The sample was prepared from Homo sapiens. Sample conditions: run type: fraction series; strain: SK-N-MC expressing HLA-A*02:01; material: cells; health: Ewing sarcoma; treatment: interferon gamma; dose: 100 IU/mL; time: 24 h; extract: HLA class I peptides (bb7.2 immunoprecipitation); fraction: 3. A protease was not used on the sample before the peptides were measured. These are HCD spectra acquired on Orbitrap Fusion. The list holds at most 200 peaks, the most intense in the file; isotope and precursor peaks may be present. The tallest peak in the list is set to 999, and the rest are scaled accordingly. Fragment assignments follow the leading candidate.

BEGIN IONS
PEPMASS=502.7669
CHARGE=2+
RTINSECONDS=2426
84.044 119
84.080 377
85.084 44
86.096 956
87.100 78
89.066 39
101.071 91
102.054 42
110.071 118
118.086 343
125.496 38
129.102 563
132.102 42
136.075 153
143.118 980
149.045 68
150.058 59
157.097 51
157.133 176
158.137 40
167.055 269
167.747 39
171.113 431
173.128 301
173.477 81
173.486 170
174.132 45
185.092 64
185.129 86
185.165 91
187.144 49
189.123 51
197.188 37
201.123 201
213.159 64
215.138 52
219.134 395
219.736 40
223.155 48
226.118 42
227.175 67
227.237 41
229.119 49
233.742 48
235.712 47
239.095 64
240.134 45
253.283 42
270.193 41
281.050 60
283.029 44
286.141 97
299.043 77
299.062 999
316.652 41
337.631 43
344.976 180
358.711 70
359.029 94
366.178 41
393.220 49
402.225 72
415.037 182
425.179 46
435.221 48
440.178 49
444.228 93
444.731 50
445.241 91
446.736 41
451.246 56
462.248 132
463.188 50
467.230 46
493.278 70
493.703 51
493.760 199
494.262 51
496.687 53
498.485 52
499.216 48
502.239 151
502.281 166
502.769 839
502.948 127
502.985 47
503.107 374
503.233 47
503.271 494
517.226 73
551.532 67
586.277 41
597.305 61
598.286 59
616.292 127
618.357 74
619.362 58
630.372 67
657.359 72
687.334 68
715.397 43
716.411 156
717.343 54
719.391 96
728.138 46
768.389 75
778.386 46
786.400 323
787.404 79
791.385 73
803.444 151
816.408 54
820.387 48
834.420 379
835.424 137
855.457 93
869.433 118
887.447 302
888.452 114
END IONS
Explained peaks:
84.080: Imm-K-NH3
85.084: Imm-K-NH3+i
86.096: Imm-L/I
87.100: Imm-L/I+i
118.086: y1
143.118: a2
171.113: b2
201.123: y2-H2O
219.134: y2
229.119: internal LD
286.141: b3
435.221: b9-H2O(2+)
440.178: b5-H2O
444.228: b9(2+)
444.731: b9(2+)+i
493.760: p-H2O(2+)
494.262: p-H2O(2+)+i
502.769: p(2+)
586.277: b6
687.334: b7
719.391: y7
768.389: b8-H2O
786.400: b8
787.404: b8+i
816.408: y8-H2O
834.420: y8
835.424: y8+i
869.433: b9-H2O
887.447: b9
888.452: b9+i
Best match: GLDGDKTVTV [99%]
Mods: none | Intensity explained: 44% | Cleavages seen: 6 of 9 | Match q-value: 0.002 | Species: Homo sapiens | Precursor neutral mass: 1003.519 Da | Residues the ladder does not order: G1-L2, G4-K6